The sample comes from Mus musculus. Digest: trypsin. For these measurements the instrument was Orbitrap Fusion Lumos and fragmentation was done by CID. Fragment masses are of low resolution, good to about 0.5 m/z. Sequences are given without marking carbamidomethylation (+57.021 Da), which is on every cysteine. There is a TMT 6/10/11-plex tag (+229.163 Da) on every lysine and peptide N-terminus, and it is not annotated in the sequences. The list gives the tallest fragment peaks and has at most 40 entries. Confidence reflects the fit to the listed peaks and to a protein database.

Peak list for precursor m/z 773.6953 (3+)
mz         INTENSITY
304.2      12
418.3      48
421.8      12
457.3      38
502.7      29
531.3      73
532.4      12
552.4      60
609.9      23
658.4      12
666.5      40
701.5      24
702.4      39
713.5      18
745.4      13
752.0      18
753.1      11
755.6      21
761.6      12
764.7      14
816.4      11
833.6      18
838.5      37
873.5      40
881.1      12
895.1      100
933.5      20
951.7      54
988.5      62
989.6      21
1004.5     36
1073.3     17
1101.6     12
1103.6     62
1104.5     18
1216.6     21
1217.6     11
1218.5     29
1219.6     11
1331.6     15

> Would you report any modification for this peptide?
No modification to report.

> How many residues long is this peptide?
Number of residues: 20.

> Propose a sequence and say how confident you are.
NGEGDACAVDIDGDGILNER (very high)

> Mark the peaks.
mz,ion
304.2,y(2)
418.3,y(3)
531.3,y(4)
532.4,y(4) iso1
552.4,b(9)(2+)
609.9,b(10)(2+)
658.4,y(12)(2+)
666.5,b(11)(2+)
701.5,y(6)
702.4,b(5)
745.4,a(6)
816.4,y(7)
838.5,b(15)(2+)
873.5,y(8)
895.1,b(16)(2+)
933.5,b(7)
951.7,b(17)(2+)
988.5,y(9)
989.6,y(9) iso1
1004.5,b(8)
1073.3,b(19)(2+)
1101.6,y(10)
1103.6,b(9)
1104.5,b(9) iso1
1216.6,y(11)
1217.6,y(11) iso1
1218.5,b(10)
1219.6,b(10) iso1
1331.6,b(11)

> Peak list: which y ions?
y2, y3, y4, y6, y7, y8, y9, y10, y11 and y12.

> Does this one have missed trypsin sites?
Zero missed sites.

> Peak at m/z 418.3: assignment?
The peak at m/z 418.3 is the ion y(3), which here means the last 3 residues (NER), charge 1+.